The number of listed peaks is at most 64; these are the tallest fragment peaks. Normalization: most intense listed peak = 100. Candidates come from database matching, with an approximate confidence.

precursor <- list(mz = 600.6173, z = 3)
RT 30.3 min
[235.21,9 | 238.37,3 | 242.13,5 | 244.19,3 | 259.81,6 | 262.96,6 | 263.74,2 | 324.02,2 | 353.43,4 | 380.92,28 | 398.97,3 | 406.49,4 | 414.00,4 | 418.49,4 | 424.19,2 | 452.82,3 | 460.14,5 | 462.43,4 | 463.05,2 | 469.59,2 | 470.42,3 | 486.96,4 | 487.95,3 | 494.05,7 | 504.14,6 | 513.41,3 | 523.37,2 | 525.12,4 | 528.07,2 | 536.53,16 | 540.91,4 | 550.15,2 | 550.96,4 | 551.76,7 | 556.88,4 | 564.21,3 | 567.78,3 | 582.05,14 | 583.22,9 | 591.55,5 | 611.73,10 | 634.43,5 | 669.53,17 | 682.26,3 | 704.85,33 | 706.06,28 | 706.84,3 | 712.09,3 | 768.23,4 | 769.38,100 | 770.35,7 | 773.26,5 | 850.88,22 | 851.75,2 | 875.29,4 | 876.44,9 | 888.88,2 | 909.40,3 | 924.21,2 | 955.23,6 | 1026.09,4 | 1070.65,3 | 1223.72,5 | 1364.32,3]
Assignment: VYEADPVAAWDAHEAR
Conf.: 99%
Theoretical neutral mass: 1798.8275 Da
Precursor mass error: +1.4 ppm
Share of listed intensity explained: 45%
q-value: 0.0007
Protein: PepS aminopeptidase (C8U37_11095, A0A2T5IK37)
Position in protein: 182-197
Measured neutral mass: 1798.830 Da
Identified fragments:
[235.21,9 a2 | 238.37,3 ? | 242.13,5 ? | 244.19,3 ? | 259.81,6 ? | 262.96,6 b2 | 263.74,2 ? | 324.02,2 ? | 353.43,4 ? | 380.92,28 ? | 398.97,3 ? | 406.49,4 ? | 414.00,4 ? | 418.49,4 ? | 424.19,2 ? | 452.82,3 ? | 460.14,5 ? | 462.43,4 ? | 463.05,2 b4 | 469.59,2 ? | 470.42,3 ? | 486.96,4 ? | 487.95,3 ? | 494.05,7 y4-H2O | 504.14,6 ? | 513.41,3 ? | 523.37,2 ? | 525.12,4 ? | 528.07,2 ? | 536.53,16 ? | 540.91,4 ? | 550.15,2 ? | 550.96,4 ? | 551.76,7 b10^2 | 556.88,4 ? | 564.21,3 ? | 567.78,3 ? | 582.05,14 ? | 583.22,9 ? | 591.55,5 ? | 611.73,10 y11^2 | 634.43,5 ? | 669.53,17 y12^2 | 682.26,3 ? | 704.85,33 y13^2 | 706.06,28 ? | 706.84,3 ? | 712.09,3 ? | 768.23,4 ? | 769.38,100 y14^2 | 770.35,7 ? | 773.26,5 ? | 850.88,22 y15^2 | 851.75,2 ? | 875.29,4 ? | 876.44,9 ? | 888.88,2 ? | 909.40,3 ? | 924.21,2 ? | 955.23,6 y8 | 1026.09,4 ? | 1070.65,3 ? | 1223.72,5 ? | 1364.32,3 ?]

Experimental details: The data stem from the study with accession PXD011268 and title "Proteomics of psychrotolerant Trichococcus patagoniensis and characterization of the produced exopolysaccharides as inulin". The biological source of the sample is Trichococcus patagoniensis. Recorded for this sample: strain: DSM 18806T; material: cells; treatment: growth at 30 °C; extract: French press lysate, in-gel tryptic digest; fraction: gel slice b. The digesting enzyme was trypsin. Acquisition details: instrument LTQ Orbitrap, fragmentation CID. Fragment m/z values are accurate only to about 0.5.